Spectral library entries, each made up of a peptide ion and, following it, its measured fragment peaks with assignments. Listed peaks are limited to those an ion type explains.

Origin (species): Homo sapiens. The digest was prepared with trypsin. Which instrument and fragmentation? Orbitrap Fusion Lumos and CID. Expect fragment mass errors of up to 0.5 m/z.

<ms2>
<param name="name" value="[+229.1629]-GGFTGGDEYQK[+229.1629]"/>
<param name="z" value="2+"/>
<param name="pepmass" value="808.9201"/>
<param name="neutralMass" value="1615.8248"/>
<mz>376.3 491.3 592.3 667.3 778.6 796.4 797.3 800.1 821.3 950.4 968.4 1025.5 1113.6 1126.7 1241.8 1273.6</mz>
<rel>62.01 19.91 7.57 18.75 10.25 40.94 6.84 100.00 28.12 8.84 6.26 12.74 6.43 21.62 74.85 6.41</rel>
<ann>"y1" "b3" "b4" "y3" "y4-H2O" "y4" "y4 13C" "p-H2O²⁺" "b7" "b8" "y6" "y7" "b9" "y8" "b10" "y9"</ann>
</ms2>
Confidence in the match: 99%

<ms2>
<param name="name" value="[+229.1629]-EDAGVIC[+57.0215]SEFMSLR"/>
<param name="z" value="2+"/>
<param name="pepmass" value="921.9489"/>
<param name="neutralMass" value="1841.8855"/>
<mz>331.2 359.2 474.2 506.3 545.2 602.2 653.4 701.3 782.2 814.4 869.4 913.1 974.5 1029.5 1142.6 1172.6 1190.5 1191.6 1241.6 1298.8 1337.5 1369.7 1370.9 1468.7 1484.7 1485.7 1537.7 1555.7 1650.7 1668.7</mz>
<rel>6.12 13.61 62.11 4.50 14.69 24.61 32.54 45.78 5.00 35.06 15.77 27.03 10.63 32.01 44.04 6.43 28.42 3.41 8.50 35.08 11.89 100.00 15.20 12.62 30.79 3.42 3.75 8.00 6.69 7.23</rel>
<ann>"a1" "b1" "b2" "y4" "b3" "b4" "y5" "b5" "y6" "b6" "y7" "p-H2O²⁺" "b7" "y8" "y9" "b9-H2O" "b9" "b9 13C" "y10" "y11" "b10" "y12" "y12 13C" "b11" "y13" "y13 13C" "b12-H2O" "b12" "b13-H2O" "b13"</ann>
</ms2>
Confidence in the match: 99%

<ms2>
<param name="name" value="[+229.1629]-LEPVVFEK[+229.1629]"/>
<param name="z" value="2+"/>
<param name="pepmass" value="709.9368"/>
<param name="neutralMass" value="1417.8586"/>
<mz>315.2 343.2 376.3 377.2 444.3 472.3 473.2 505.2 569.4 640.4 652.3 668.5 701.0 739.4 749.6 751.4 752.4 767.3 768.4 850.5 851.5 914.5 947.5 948.7 1043.8 1058.6 1076.8</mz>
<rel>10.56 18.51 20.87 2.58 16.58 72.22 8.10 8.50 3.26 5.05 24.17 13.45 14.90 3.76 1.78 15.19 1.84 12.02 2.93 3.92 2.18 5.59 100.00 18.42 17.09 5.94 27.59</rel>
<ann>"a1" "b1" "y1" "y1 13C" "a2" "b2" "b2 13C" "y2" "b3" "a4" "y3" "b4" "p-H2O²⁺" "a5" "b5-H2O" "y4" "y4 13C" "b5" "b5 13C" "y5" "y5 13C" "b6" "y6" "y6 13C" "b7" "y7-H2O" "y7"</ann>
</ms2>
Confidence in the match: 99%